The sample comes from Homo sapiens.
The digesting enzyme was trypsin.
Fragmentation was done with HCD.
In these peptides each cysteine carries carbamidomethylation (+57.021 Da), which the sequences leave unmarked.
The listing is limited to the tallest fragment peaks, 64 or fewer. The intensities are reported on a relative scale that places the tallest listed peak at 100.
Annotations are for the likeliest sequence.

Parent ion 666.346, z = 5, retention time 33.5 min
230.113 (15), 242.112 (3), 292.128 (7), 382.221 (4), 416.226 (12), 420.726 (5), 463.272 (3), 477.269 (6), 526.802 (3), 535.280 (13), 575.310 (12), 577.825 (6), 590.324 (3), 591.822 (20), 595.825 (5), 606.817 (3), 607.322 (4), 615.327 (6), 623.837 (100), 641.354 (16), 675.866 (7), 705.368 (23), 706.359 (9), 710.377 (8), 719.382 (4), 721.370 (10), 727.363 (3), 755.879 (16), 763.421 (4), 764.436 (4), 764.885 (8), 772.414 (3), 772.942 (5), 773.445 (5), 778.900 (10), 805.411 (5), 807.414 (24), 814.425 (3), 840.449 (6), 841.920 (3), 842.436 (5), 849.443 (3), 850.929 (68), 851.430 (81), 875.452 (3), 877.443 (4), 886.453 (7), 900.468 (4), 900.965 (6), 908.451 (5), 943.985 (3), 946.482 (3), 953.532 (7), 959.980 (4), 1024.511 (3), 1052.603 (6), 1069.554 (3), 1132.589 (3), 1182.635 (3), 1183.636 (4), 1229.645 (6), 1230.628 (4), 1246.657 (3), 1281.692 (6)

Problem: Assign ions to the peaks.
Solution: 382.221 is y5++, 575.310 is y9++, 1246.657 is y10, 623.837 is y10++, 416.226 is y10+++, 778.900 is y12++, 807.414 is y13++, 850.929 is y14++, 900.468 is y15++, 943.985 is y16++, 230.113 is b2, 705.368 is b6, 842.436 is b7, 1069.554 is b9, 535.280 is b9++, 1182.635 is b10, 591.822 is b10++, 1281.692 is b11, 641.354 is b11++, 721.370 is b12++, 764.885 is b13++, 814.425 is b14++, 886.453 is b16++, 959.980 is b17++, 875.452 is y6-NH3, 1132.589 is y9-NH3, 1229.645 is y10-NH3, 615.327 is y10-NH3++, 841.920 is y14-H2O++, 755.879 is b13-H2O++, 805.411 is b14-H2O++, 877.443 is b16-H2O++, 242.112 is internal-PGS, 292.128 is internal-SGF, 727.363 is internal-PLQHHN, 851.430 is y14++ 13C, 900.965 is y15++ 13C, 1183.636 is b10 13C

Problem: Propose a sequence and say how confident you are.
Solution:
1) TQPLQHHNLLVCSVSGFYPGSIEVRWFR	very strong

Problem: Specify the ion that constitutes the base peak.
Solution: m/z 623.837 is labelled y10++, which refers to the last 10 residues (PGSIEVRWFR), charge 2+.

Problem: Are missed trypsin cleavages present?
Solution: 1, after R25.